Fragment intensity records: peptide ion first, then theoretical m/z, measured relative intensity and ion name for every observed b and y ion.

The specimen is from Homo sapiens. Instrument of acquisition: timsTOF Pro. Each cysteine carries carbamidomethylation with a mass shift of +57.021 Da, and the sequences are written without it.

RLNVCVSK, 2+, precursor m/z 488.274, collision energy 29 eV
234.145	21	y2
270.192	21	b2
333.213	19	y3
384.235	35	b3
483.304	100	b4
493.244	23	y4
592.312	25	y5
643.334	71	b5
706.355	14	y6
742.403	29	b6
819.439	26	y7
829.435	59	b7

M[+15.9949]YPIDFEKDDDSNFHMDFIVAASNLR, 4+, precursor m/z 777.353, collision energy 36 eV
288.203	36	y2
311.106	45	b2
489.278	56	y4
521.243	35	b4
560.315	73	y5
631.352	85	y6
636.270	65	b5
687.353	68	y12(2+)
693.282	51	b11(2+)
730.421	100	y7
760.888	47	y13(2+)
843.505	35	y8
861.425	37	y15(2+)
912.381	8	b7
918.939	26	y16(2+)
976.452	46	y17(2+)
990.573	41	y9
1033.965	18	y18(2+)
1098.013	20	y19(2+)
1105.600	50	y10
1132.451	41	b18(2+)
1162.534	39	y20(2+)
1188.993	60	b19(2+)
1236.641	30	y11

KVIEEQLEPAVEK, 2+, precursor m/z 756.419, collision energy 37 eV
276.155	57	y2
341.255	14	b3
375.224	36	y3
446.261	18	y4
470.297	40	b4
543.314	100	y5
599.340	24	b5
672.356	34	y6
727.398	46	b6
785.440	13	y7
840.483	24	b7
913.499	41	y8
969.525	45	b8
1042.542	13	y9
1066.578	8	b9
1137.615	35	b10
1171.584	54	y10
1236.683	6	b11
1284.668	52	y11
1383.737	16	y12

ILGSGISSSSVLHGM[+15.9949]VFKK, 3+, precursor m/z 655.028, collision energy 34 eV
275.208	96	y2
284.197	21	b3
371.229	84	b4
428.250	49	b5
431.734	50	y7(2+)
521.345	21	y4
624.842	66	y11(2+)
668.358	52	y12(2+)
668.380	58	y5
711.874	91	y13(2+)
725.401	73	y6
771.403	30	b16(2+)
796.927	39	y15(2+)
840.443	38	y16(2+)
862.460	79	y7
868.954	100	y17(2+)
925.496	87	y18(2+)
975.544	18	y8
1161.645	10	y10
1248.677	25	y11
1422.741	24	y13

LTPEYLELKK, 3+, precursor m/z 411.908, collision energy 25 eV
275.208	99	y2
388.292	57	y3
397.245	69	y6(2+)
510.292	65	y8(2+)
517.334	55	y4
560.816	55	y9(2+)
630.419	30	y5
717.382	61	b6
793.482	100	y6
922.524	60	y7

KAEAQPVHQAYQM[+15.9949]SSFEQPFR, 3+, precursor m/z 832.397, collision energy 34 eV
528.278	26	b5
547.299	9	y4
612.312	100	b11(2+)
676.341	42	y5
724.399	34	b7
749.859	28	b13(2+)
823.410	42	y6
861.458	58	b8
1038.976	44	b18(2+)
1184.045	19	y20(2+)

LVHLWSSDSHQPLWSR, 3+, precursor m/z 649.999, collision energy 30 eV
262.151	5	y2
325.195	20	b5(2+)
329.687	20	y5(2+)
350.219	42	b3
393.716	14	y6(2+)
448.230	15	y3
462.246	15	y7(2+)
463.303	17	b4
505.762	27	y8(2+)
513.256	17	b9(2+)
561.314	17	y4
563.275	10	y9(2+)
581.786	25	b10(2+)
606.791	11	y10(2+)
645.815	43	b11(2+)
649.382	14	b5
650.307	29	y11(2+)
658.367	100	y5
736.414	2	b6
743.347	28	y12(2+)
750.883	15	b13(2+)
786.426	18	y6
799.889	23	y13(2+)
823.446	9	b7
868.419	27	y14(2+)
917.953	12	y15(2+)
923.485	8	y7
938.473	12	b8
1010.517	8	y8
1025.505	14	b9
1125.544	2	y9
1162.564	5	b10

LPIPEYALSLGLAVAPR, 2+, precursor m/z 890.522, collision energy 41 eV
211.144	100	b2
272.172	71	y2
324.228	52	b3
343.209	60	y3
421.281	44	b4
442.277	19	y4
550.324	33	b5
683.420	29	y7
713.387	49	b6
784.424	38	b7
796.504	7	y8
883.536	26	y9
897.508	28	b8
1456.816	8	y14

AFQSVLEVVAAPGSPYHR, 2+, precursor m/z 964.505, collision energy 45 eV
312.178	50	y2
347.171	53	b3
434.203	51	b4
533.272	38	b5
572.294	51	y4
646.356	32	b6
659.326	20	y5
716.347	51	y6
775.398	62	b7
813.400	100	y7
874.467	65	b8
884.437	44	y8
955.474	98	y9
973.535	50	b9
1044.572	35	b10
1054.543	8	y10
1115.609	17	b11
1153.611	44	y11
1282.654	8	y12
1395.738	46	y13
1581.838	45	y15

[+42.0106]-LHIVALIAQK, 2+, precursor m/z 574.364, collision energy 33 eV
275.171	35	y2
293.161	100	b2
346.208	99	y3
406.245	56	b3
459.293	64	y4
505.313	34	b4
572.377	49	y5
576.350	38	b5
643.414	33	y6
689.434	66	b6
742.482	60	y7
802.519	13	b7
855.566	45	y8
873.556	14	b8
992.625	13	y9

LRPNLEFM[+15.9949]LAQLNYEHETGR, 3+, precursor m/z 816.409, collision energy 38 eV
300.148	47	y5(2+)
333.188	41	y3
435.745	50	b7(2+)
446.201	63	y7(2+)
462.231	22	y4
481.288	17	b4
503.223	31	y8(2+)
509.263	67	b8(2+)
559.765	28	y9(2+)
565.805	100	b9(2+)
594.372	48	b5
599.290	44	y5
601.324	41	b10(2+)
659.313	26	y11(2+)
665.353	50	b11(2+)
715.855	53	y12(2+)
721.895	17	b12(2+)
723.415	27	b6
728.332	57	y6
789.372	15	y13(2+)
860.448	26	b14(2+)
870.483	32	b7
891.396	44	y7
924.969	25	b15(2+)
993.499	25	b16(2+)
1005.438	47	y8
1017.519	11	b8
1058.020	6	b17(2+)
1089.518	38	y18(2+)
1118.522	19	y9
1201.640	24	b10
1246.581	11	y10
1317.618	16	y11
1329.698	11	b11

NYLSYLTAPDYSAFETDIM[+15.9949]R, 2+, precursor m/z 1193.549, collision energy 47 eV
278.114	100	b2
322.154	64	y2
391.198	99	b3
435.238	46	y3
478.230	84	b4
550.265	32	y4
641.293	54	b5
651.313	67	y5
754.377	26	b6
780.356	39	y6
855.425	77	b7
926.462	67	b8
927.424	53	y7
998.461	57	y8
1085.493	70	y9
1248.557	37	y10
1301.605	41	b11
1363.583	44	y11
1460.636	37	y12
1531.673	26	y13
1632.721	11	y14

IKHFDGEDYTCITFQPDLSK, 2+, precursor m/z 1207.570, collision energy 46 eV
347.229	41	y3
379.245	94	b3
559.309	60	y5
641.341	57	b5
687.367	40	y6
827.405	41	b7
834.436	49	y7
935.483	79	y8
942.432	23	b8
1105.495	34	b9
1206.543	51	b10
1208.598	100	y10

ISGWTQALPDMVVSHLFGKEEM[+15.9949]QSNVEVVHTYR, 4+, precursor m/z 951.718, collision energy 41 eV
258.145	52	b3
338.182	51	y2
387.716	40	y6(2+)
439.230	55	y3
444.224	100	b4
452.238	59	y7(2+)
545.272	52	b5
576.289	66	y4
602.309	18	y10(2+)
673.330	56	b6
675.357	44	y5
739.856	84	y12(2+)
744.367	67	b7
774.426	43	y6
857.452	39	b8
868.899	37	y14(2+)
903.468	47	y7
941.980	50	b17(2+)
961.457	18	y16(2+)
1002.537	17	y8
1034.991	45	y17(2+)
1091.533	58	y18(2+)
1116.580	26	y9
1160.063	47	y19(2+)
1203.579	47	y20(2+)
1203.612	30	y10
1253.113	46	y21(2+)
1302.647	39	y22(2+)
1474.208	34	y25(2+)